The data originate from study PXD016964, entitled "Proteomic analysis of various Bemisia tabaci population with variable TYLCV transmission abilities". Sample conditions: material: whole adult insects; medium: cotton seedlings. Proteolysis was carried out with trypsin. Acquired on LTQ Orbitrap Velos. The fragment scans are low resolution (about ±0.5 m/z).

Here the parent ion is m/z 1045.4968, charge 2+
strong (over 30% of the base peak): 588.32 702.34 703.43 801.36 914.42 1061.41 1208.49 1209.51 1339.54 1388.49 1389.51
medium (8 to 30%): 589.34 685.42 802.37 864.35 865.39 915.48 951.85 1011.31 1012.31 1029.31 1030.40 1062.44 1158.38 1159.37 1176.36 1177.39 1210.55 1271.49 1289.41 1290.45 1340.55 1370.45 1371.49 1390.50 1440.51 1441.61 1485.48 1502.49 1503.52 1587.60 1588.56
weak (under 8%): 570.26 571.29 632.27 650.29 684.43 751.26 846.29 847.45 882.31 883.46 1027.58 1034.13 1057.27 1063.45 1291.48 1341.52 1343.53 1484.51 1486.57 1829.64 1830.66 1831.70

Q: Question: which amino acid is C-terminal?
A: K, lysine.

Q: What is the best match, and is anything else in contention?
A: TSGQEFTMFFIVNPTENK (prob. 0.99)

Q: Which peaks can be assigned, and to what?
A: 588.32 [y5] | 702.34 [y6] | 801.36 [y7] | 914.42 [y8] | 1061.41 [y9] | 1208.49 [y10] | 1339.54 [y11] | 1440.51 [y12] | 1587.60 [y13] | 951.85 [y16++] | 650.29 [b6] | 751.26 [b7] | 882.31 [b8] | 1029.31 [b9] | 1176.36 [b10] | 1289.41 [b11] | 1388.49 [b12] | 1502.49 [b13] | 1829.64 [b16] | 570.26 [y5-H2O] | 571.29 [y5-NH3] | 632.27 [b6-H2O] | 864.35 [b8-H2O] | 1011.31 [b9-H2O] | 1158.38 [b10-H2O] | 1271.49 [b11-H2O] | 1370.45 [b12-H2O] | 1484.51 [b13-H2O] | 1485.48 [b13-NH3] | 589.34 [y5 M+1] | 703.43 [y6 M+1] | 802.37 [y7 M+1] | 865.39 [b8-H2O M+1] | 915.48 [y8 M+1] | 1030.40 [b9 M+1] | 1062.44 [y9 M+1] | 1177.39 [b10 M+1] | 1209.51 [y10 M+1] | 1290.45 [b11 M+1] | 1340.55 [y11 M+1] | 1389.51 [b12 M+1] | 1441.61 [y12 M+1] | 1486.57 [b13-NH3 M+1] | 1503.52 [b13 M+1] | 1830.66 [b16 M+1]

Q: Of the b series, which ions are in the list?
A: b6, b7, b8, b9, b10, b11, b12, b13 and b16.

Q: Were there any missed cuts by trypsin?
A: It has none.

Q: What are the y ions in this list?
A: y5, y6, y7, y8, y9, y10, y11, y12, y13 and y16.

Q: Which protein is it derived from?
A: Hexamerin (A0A2D0YV46), residues 735 to 752 (shared; other genes: 1).